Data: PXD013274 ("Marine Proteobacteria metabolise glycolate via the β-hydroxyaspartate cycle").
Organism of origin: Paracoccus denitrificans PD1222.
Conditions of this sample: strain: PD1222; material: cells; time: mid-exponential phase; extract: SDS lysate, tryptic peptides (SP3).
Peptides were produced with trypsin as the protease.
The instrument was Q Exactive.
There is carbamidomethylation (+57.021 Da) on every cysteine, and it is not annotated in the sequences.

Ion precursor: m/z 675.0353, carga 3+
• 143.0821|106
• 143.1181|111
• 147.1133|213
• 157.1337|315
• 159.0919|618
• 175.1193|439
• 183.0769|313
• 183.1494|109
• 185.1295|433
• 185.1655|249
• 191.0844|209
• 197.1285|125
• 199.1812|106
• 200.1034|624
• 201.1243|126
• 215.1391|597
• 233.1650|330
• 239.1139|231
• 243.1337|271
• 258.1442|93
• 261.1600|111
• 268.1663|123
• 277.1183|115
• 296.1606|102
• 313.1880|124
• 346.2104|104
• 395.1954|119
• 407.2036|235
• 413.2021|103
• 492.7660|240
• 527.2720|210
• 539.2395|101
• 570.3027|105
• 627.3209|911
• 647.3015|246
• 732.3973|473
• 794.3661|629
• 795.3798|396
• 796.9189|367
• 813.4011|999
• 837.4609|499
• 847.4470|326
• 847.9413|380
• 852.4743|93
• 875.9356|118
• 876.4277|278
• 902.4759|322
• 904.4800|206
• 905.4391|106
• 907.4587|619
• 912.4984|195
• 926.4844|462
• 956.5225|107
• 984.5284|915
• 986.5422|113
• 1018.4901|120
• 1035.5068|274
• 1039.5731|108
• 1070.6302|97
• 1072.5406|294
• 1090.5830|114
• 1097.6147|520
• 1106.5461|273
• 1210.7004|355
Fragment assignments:
* 147.1133 = y1 +K
* 346.2104 = y3 +AQ
* 570.3027 = y5 +SH
* 627.3209 = y6 +G
* 813.4011 = y7 +W
* 407.2036 = y7^2+
* 926.4844 = y8 +L
* 1039.5731 = y9 +I
* 912.4984 = y16^2+
* 200.1034 = b2 +AQ
* 837.4609 = b8
* 984.5284 = b9 +F
* 492.7660 = b9^2+
* 1097.6147 = b10 +I
* 1210.7004 = b11 +L
* 258.1442 = y2-NH3
* 795.3798 = y7-H2O
* 183.0769 = b2-NH3
* 157.1337 = int(LA-CO)
* 185.1295 = int(LA)
* 233.1650 = int(FI-CO)
* 261.1600 = int(FI)
* 159.0919 = immonium W
First choice: AQAERPLAFILWGSHAQK
Estimated confidence: secure, 99%
Molecular formula: C93H143N27O24; Intensity explained: 50%; Backbone bonds with an ion: 9 of 17; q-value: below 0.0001; Protein match: Uracil-DNA glycosylase (ung, A1B3Y6); Measured neutral mass: 2022.084 Da; Order not fixed by the main ion series: A1-Q2, A3-A8, S14-H15, A16-Q17